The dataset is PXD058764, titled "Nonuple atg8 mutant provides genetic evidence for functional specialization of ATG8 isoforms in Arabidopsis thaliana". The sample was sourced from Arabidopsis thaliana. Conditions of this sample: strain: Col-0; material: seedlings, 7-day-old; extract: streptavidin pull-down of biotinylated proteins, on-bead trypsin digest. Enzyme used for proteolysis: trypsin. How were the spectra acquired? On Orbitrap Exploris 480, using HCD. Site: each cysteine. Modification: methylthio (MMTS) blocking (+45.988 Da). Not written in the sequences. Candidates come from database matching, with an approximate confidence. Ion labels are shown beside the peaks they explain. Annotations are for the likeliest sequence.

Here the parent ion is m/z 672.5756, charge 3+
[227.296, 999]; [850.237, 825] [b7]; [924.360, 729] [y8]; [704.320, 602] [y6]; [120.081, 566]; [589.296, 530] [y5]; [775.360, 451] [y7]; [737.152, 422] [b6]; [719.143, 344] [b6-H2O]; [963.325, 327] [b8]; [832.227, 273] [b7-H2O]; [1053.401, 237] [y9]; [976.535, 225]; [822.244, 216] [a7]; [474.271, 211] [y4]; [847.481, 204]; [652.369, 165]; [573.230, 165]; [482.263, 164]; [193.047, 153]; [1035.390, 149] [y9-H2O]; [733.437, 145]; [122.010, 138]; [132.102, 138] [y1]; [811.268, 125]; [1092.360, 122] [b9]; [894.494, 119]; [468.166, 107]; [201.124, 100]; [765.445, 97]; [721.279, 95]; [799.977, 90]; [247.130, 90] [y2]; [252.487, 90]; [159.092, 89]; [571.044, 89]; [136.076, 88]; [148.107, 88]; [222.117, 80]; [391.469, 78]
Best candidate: ECCHGDLLECADDRADL
Estimated confidence: almost certain
Chemical formula: C76H122N22O30S6
Precursor mass error: +1.4 ppm
Measured neutral mass: 2014.705 Da
Termini: one end was not made by the enzyme